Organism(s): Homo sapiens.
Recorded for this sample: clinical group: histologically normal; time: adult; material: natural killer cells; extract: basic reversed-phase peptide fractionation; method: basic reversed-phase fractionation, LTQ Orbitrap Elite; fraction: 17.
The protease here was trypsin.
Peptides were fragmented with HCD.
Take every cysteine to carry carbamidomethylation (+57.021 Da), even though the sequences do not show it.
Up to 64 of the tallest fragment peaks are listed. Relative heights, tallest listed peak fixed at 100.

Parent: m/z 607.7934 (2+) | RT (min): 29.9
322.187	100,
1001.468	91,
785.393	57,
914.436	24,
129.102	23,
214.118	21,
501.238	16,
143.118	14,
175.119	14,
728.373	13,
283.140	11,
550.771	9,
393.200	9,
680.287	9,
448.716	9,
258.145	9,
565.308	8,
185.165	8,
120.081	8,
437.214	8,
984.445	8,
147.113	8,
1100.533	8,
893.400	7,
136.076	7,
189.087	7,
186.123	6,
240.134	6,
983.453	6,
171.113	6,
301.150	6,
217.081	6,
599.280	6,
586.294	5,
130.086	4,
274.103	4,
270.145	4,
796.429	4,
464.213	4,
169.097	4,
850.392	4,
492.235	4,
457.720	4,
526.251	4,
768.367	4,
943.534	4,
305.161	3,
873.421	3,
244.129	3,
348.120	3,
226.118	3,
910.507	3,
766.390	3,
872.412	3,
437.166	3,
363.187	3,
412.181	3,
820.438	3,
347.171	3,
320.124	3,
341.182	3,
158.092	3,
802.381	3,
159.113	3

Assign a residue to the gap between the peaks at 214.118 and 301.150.
The gap is 87.032, which matches serine (S), residue mass 87.032.

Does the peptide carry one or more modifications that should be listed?
Affirmative: carbamylation on the N-terminus.

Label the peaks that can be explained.
imm. F	120.081
imm. Y	136.076
y1-NH3	158.092
y1	175.119
a2	186.123
internal SE-CO	189.087
b2	214.118
internal SE	217.081
internal KD	244.129
internal SEG	274.103
b3-H2O	283.140
b3	301.150
y2-NH3	305.161
y2	322.187
y6²⁺	393.200
b4-H2O	412.181
internal SEGY	437.166
y3	437.214
y7-H2O²⁺	448.716
y7²⁺	457.720
internal GYKD	464.213
y8-H2O²⁺	492.235
y8²⁺	501.238
y9²⁺	550.771
y4	565.308
parent-NH3²⁺	599.280
y5	728.373
y6-NH3	768.367
y6	785.393
b8	893.400
y7	914.436
y8-H2O	983.453
y8-NH3	984.445
y8	1001.468
y9	1100.533

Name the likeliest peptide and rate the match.
  [Carbamyl]-AVSEGYKDFR - confident, 99%

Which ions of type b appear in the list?
b2, b3 and b8.

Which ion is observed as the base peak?
m/z 322.187 represents y2, namely the last 2 residues (FR), charge 1+.

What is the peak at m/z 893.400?
m/z 893.400 is labelled b8, which refers to the first 8 residues (AVSEGYKD), charge 1+.